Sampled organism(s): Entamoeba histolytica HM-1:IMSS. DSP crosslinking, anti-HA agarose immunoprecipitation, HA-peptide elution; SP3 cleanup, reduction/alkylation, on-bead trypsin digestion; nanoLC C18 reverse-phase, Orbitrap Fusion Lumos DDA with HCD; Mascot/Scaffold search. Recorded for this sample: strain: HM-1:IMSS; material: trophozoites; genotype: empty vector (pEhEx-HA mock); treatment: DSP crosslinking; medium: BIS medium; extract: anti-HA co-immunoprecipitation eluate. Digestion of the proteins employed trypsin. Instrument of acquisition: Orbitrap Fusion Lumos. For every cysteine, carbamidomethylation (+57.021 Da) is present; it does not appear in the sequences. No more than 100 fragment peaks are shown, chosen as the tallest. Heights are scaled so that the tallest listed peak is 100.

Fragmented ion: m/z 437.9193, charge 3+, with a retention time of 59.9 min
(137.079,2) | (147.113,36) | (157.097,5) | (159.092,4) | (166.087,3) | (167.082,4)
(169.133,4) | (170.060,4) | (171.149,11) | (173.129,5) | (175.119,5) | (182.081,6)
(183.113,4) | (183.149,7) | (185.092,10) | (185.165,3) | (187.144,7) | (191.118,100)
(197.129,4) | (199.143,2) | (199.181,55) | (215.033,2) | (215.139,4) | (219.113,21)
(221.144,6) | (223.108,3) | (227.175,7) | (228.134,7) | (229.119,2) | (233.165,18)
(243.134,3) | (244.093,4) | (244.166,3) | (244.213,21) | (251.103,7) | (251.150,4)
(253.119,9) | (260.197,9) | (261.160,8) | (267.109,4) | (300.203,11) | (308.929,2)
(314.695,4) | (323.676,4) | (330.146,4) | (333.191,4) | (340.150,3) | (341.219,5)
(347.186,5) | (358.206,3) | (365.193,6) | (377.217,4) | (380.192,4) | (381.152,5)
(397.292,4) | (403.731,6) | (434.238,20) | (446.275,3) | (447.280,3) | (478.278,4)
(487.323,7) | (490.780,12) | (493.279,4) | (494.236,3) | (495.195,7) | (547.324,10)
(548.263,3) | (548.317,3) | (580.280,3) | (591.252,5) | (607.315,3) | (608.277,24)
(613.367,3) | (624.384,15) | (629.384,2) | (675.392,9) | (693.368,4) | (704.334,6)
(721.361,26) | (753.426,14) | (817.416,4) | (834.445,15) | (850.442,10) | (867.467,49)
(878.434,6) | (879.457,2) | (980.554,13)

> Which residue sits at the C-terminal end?
That is lysine (K).

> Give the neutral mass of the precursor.
1310.736 Da, which is the difference m/z − 1.00728 multiplied by 3.

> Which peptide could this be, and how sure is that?
- AFLINEHNLIK, 0.99

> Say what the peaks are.
147.113 = y1, 260.197 = y2, 187.144 = y3++, 487.323 = y4, 244.166 = y4++, 624.384 = y5, 753.426 = y6, 377.217 = y6++, 867.467 = y7, 434.238 = y7++, 980.554 = y8, 490.780 = y8++, 547.324 = y9++, 219.113 = b2, 850.442 = y7-NH3, 191.118 = a2, 199.181 = internal-LI-CO, 227.175 = internal-LI, 228.134 = internal-IN, 233.165 = internal-FL-CO, 244.093 = internal-NE, 261.160 = internal-FL, 267.109 = internal-EH, 341.219 = internal-LIN, 365.193 = internal-HNL, 381.152 = internal-NEH, 478.278 = internal-HNLI, 494.236 = internal-INEH, 495.195 = internal-NEHN

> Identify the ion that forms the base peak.
The ion at m/z 191.118 is a2, corresponding to the first 2 residues (AF), charge 1+, minus CO.

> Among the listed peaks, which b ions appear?
b2.

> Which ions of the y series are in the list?
y1, y2, y3, y4, y5, y6, y7, y8 and y9.